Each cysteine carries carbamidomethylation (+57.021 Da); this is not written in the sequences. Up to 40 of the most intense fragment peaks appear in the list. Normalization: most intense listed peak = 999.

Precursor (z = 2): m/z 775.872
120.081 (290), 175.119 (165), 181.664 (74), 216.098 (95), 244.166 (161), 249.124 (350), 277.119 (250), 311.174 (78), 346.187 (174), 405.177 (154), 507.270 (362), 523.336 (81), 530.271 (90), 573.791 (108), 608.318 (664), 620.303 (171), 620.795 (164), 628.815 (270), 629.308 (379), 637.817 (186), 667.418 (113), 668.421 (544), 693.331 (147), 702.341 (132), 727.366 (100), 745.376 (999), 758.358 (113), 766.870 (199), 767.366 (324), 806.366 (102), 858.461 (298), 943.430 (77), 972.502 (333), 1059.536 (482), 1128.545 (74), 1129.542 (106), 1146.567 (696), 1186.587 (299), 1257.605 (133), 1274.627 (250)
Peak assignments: 745.376 is y6 | 1146.567 is y10 | 608.318 is y5 | 1059.536 is y9 | 629.308 is y11-NH3++ | 507.270 is y4 | 249.124 is a2 | 972.502 is y8 | 767.366 is prec-NH3++ | 858.461 is y7 | 120.081 is imm. F | 628.815 is y11-H2O++ | 277.119 is b2 | 1274.627 is y11 | 766.870 is prec-H2O++ | 637.817 is y11++ | 175.119 is y1 | 405.177 is b3 | 693.331 is y12-H2O++ | 1257.605 is y11-NH3 | 702.341 is y12++ | 573.791 is y10++ | 1129.542 is y10-NH3 | 806.366 is b7 | 727.366 is y6-H2O | 216.098 is int(QS) | 530.271 is y9++ | 943.430 is b8
Interpretation: FEQSSNLHTGQFR - confident
Elemental formula: C67H99N21O22 | Explained intensity: 79% | Backbone bonds with an ion: 10 of 12 | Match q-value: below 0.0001 | From protein: FHA domain-containing protein FhaA (fhaA, P71590) | Residues whose order the peaks leave open: G10-F12

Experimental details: The biological material was derived from Mycobacterium tuberculosis H37Rv. The enzyme used for digestion was trypsin. Spectra were acquired on Orbitrap Eclipse.